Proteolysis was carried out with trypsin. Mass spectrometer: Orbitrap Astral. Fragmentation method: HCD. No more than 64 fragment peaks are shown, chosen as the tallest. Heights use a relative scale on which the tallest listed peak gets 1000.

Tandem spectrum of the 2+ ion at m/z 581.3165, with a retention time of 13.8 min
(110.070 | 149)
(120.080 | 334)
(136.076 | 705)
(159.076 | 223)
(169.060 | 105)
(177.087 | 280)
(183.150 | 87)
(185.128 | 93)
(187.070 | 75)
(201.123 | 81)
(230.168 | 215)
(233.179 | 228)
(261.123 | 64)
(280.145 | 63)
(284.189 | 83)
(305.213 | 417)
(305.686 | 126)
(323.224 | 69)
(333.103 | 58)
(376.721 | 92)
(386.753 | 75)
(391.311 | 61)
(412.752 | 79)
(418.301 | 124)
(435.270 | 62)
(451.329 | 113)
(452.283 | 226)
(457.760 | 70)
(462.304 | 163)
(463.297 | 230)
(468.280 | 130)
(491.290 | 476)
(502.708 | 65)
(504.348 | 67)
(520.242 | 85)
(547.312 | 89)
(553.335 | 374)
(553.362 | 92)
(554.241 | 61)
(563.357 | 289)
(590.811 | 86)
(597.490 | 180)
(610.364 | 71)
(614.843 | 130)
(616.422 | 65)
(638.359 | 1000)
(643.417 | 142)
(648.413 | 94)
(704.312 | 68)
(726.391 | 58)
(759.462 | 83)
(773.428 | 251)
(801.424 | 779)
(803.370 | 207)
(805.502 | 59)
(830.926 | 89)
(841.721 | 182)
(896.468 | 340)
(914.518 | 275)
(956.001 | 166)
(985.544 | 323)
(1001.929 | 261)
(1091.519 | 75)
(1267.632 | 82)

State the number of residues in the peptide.
7 amino acid residues.

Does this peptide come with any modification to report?
Yes, record a TMTpro tag on the N-terminus.

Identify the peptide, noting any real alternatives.
[+304.2071]-WFYIASA [0.90]

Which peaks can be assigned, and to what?
177.087 y2; 491.290 b1; 638.359 b2; 801.424 b3; 914.518 b4; 985.544 b5; 159.076 y2-18; 463.297 a1; 610.364 a2; 773.428 a3; 185.128 int(IA); 120.080 imm. F; 136.076 imm. Y; 305.213 intact tag